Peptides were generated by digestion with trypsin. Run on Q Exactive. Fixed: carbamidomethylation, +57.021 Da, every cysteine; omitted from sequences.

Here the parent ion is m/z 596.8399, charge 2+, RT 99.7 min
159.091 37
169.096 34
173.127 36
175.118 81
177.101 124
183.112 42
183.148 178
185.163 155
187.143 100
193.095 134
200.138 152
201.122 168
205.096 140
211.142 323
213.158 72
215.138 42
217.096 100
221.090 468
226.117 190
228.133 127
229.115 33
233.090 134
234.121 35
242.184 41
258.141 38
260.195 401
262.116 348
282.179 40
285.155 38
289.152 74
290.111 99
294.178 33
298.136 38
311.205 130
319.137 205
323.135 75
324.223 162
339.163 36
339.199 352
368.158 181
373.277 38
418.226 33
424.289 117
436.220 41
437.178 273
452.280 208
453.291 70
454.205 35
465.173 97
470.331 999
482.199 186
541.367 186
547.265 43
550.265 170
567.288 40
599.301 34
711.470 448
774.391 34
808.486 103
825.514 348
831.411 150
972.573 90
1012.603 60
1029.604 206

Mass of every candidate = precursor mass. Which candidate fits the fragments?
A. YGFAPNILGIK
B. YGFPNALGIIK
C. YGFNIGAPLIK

Option C, YGFNIGAPLIK. Matching the b and y ions to the spectrum gives 6 for A, 7 for B and 11 for C.

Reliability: near certain, 99%
Interpreted peaks:
m/z 470.331: y4
m/z 221.090: b2
m/z 711.470: y7
m/z 260.195: y2
m/z 339.199: IGAP internal
m/z 262.116: FN internal
m/z 825.514: y8
m/z 211.142: PL internal
m/z 1029.604: y10
m/z 319.137: GFN internal
m/z 226.117: GAP internal
m/z 541.367: y5
m/z 482.199: b4
m/z 368.158: b3
m/z 183.148: PL-CO internal
m/z 324.223: PLI internal
m/z 200.138: NI-CO internal
m/z 205.096: GF internal
m/z 193.095: a2
m/z 228.133: NI internal
m/z 177.101: GF-CO internal
m/z 808.486: y8-NH3
m/z 465.173: b4-NH3
m/z 972.573: y9
m/z 242.184: y2-H2O
m/z 282.179: APL internal
m/z 373.277: y3
m/z 285.155: NIG internal
m/z 234.121: FN-CO internal
m/z 454.205: a4
m/z 169.096: AP internal